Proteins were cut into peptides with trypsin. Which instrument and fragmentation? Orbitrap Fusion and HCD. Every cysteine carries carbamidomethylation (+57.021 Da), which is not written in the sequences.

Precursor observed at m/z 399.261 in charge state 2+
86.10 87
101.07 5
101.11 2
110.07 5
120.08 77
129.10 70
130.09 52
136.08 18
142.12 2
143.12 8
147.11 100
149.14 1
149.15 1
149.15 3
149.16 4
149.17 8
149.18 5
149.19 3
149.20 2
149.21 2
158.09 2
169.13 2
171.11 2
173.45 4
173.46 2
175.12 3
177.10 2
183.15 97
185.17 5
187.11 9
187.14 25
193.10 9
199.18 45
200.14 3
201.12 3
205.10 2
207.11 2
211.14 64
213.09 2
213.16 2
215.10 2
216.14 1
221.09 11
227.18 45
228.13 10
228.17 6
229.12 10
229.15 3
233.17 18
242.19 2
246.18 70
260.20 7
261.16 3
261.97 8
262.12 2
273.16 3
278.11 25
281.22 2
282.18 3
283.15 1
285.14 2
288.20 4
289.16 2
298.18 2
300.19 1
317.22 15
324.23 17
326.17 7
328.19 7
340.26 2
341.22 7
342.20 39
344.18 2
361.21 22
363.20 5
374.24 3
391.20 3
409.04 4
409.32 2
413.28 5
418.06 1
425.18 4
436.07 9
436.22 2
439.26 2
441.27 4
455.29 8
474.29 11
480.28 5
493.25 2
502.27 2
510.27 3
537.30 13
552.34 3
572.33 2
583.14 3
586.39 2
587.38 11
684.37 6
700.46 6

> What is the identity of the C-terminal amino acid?
Lysine, symbol K.

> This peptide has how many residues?
The peptide is 7 residues long.

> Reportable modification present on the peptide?
No.

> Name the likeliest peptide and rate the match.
{"PLLIDVK": "90%"}

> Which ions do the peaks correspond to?
- 147.11: y1
- 246.18: y2
- 361.21: y3
- 474.29: y4
- 587.38: y5
- 700.46: y6
- 211.14: b2
- 324.23: b3
- 552.34: b5
- 129.10: y1-H2O
- 130.09: y1-NH3
- 228.17: y2-H2O
- 229.15: y2-NH3
- 344.18: y3-NH3
- 183.15: a2
- 187.11: internal DV-CO
- 199.18: internal LL-CO
- 201.12: internal ID-CO
- 215.10: internal DV
- 227.18: internal LL
- 229.12: internal ID
- 328.19: internal IDV
- 340.26: internal LLI
- 342.20: internal LID
- 441.27: internal LIDV
- 455.29: internal LLID
- 86.10: immonium L/I
- 101.11: immonium K

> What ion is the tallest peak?
Assignment for m/z 147.11: y1, i.e. the last residue (K), charge 1+.

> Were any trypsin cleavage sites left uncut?
It has none.